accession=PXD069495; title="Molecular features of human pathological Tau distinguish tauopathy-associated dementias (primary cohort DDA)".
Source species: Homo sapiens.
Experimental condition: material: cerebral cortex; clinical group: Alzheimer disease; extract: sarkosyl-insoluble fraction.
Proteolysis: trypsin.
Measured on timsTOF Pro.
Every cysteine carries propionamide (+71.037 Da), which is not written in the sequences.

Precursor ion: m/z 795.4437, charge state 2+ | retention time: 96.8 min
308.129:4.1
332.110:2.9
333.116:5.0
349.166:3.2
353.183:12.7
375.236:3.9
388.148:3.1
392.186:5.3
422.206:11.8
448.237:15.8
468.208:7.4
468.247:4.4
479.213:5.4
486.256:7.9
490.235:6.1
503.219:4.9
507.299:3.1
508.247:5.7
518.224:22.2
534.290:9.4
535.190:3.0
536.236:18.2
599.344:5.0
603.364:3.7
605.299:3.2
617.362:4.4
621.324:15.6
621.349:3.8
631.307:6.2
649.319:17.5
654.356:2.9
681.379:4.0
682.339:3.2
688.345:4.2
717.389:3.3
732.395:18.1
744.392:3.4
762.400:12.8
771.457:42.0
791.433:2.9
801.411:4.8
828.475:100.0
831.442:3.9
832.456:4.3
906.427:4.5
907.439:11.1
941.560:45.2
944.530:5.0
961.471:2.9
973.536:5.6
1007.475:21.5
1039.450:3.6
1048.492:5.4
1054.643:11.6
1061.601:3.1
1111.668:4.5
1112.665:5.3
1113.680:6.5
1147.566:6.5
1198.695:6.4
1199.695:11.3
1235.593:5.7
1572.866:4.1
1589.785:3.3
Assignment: DLYSGLIGPLIVCR 99%
PTMs: only the fixed ones
Mass error: +5.1 ppm
Explained intensity: 57%
Bond coverage: 9 of 13
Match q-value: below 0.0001
Source protein: Ceruloplasmin (CP, P00450)
Residues the ladder does not order: D1-L2, P9-I11, C13-R14
Fragment assignments: {"y2": 349.166, "b3": 392.186, "y3": 448.237, "b4": 479.213, "b5-H2O": 518.224, "b5": 536.236, "a6": 621.324, "b6-H2O": 631.307, "b6": 649.319, "y12(2+)": 681.379, "b7-H2O": 744.392, "b7": 762.400, "y6": 771.457, "b8-H2O": 801.411, "y7": 828.475, "y8": 941.560, "y9": 1054.643, "y10": 1111.668, "y10 isotope": 1112.665, "y11": 1198.695}